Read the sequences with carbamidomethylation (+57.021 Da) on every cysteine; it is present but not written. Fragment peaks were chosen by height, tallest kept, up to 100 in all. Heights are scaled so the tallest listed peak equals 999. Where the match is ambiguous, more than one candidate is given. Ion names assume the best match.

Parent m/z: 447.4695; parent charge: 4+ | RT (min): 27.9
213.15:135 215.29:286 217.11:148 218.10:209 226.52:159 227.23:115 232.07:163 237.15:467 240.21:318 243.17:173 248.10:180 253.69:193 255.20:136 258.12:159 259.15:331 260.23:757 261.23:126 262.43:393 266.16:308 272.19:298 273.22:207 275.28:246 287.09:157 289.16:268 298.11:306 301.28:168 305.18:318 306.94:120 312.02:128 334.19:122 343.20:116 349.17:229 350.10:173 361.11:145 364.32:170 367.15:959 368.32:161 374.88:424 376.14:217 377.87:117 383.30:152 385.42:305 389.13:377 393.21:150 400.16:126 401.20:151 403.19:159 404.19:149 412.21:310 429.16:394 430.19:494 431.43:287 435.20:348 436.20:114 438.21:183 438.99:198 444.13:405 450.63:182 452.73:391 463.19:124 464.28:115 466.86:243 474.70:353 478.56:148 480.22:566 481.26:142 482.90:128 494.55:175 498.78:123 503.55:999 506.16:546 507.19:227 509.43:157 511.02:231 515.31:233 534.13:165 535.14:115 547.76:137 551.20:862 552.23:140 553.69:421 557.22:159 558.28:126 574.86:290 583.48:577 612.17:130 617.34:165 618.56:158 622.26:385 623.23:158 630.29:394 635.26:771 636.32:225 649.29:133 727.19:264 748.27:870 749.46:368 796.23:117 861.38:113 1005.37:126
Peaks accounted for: 275.28 (y2 +KK); 435.20 (y3 +C); 506.16 (y4 +A); 635.26 (y5 +E); 748.27 (y6 +L); 861.38 (y7 +I); 474.70 (y8(2+) +S); 503.55 (y9(2+) +G); 583.48 (y10(2+) +C); 367.15 (b3 +DNH); 480.22 (b4 +I); 551.20 (b5 +A); 622.26 (b6 +A); 258.12 (y2-NH3); 463.19 (b4-NH3); 368.32 (b3 13C); 436.20 (y3 13C); 481.26 (b4 13C); 507.19 (y4 13C); 552.23 (b5 13C); 623.23 (b6 13C); 636.32 (y5 13C); 749.46 (y6 13C)
Peptide: DNHIAACGSILEACKK, probability 0.99
Molecular formula: C73H123N23O25S2 | Monoisotopic mass: 1785.8502 Da | Precursor mass error: -0.7 ppm | Cleavages seen: 12 of 15 | Protein: Probable nicotinate-nucleotide pyrophosphorylase [carboxylating] (nadC, P39666) | Observed mass: 1785.849 Da | Residues the ladder does not order: D1-H3

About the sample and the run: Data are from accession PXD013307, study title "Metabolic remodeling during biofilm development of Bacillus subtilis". Species of origin: Bacillus subtilis subsp. subtilis NCIB 3610 = ATCC 6051 = DSM 10. Conditions of this sample: strain: NCIB 3610; material: pellicle biofilm cells; time: 32 h. Proteins were digested with trypsin. Spectra were acquired by HCD fragmentation. Expect fragment mass errors of up to 0.5 m/z.